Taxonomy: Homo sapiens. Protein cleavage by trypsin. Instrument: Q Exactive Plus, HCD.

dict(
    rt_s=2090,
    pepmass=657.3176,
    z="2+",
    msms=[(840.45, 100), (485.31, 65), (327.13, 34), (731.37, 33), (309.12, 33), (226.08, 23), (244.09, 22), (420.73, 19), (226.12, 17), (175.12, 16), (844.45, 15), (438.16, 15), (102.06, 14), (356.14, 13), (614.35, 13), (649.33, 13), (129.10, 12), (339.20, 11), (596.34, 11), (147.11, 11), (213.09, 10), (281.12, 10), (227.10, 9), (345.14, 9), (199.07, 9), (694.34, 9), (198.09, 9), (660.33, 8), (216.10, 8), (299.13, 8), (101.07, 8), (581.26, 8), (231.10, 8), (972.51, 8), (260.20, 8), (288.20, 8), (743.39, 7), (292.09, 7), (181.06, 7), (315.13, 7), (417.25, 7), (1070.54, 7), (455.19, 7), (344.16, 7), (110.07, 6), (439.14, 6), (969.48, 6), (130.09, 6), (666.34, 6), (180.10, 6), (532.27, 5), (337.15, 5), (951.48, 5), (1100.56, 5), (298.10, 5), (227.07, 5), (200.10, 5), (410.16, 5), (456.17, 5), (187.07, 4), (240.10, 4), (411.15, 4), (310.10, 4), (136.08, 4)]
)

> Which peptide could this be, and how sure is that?
ENTEPEEPQLK (confidence 99%)

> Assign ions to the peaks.
147.11: y1, 260.20: y2, 485.31: y4, 614.35: y5, 743.39: y6, 840.45: y7, 420.73: y7^2, 969.48: y8, 1070.54: y9, 244.09: b2, 345.14: b3, 129.10: y1-H2O, 130.09: y1-NH3, 596.34: y5-H2O, 951.48: y8-H2O, 226.08: b2-H2O, 227.07: b2-NH3, 327.13: b3-H2O, 456.17: b4-H2O, 102.06: a1, 216.10: a2, 213.09: int TE-H2O, 226.12: int PQ, 227.10: int EP, 231.10: int TE, 339.20: int PQL, 356.14: int EPE, 581.26: int PEEPQ, 694.34: int PEEPQL, 101.07: imm Q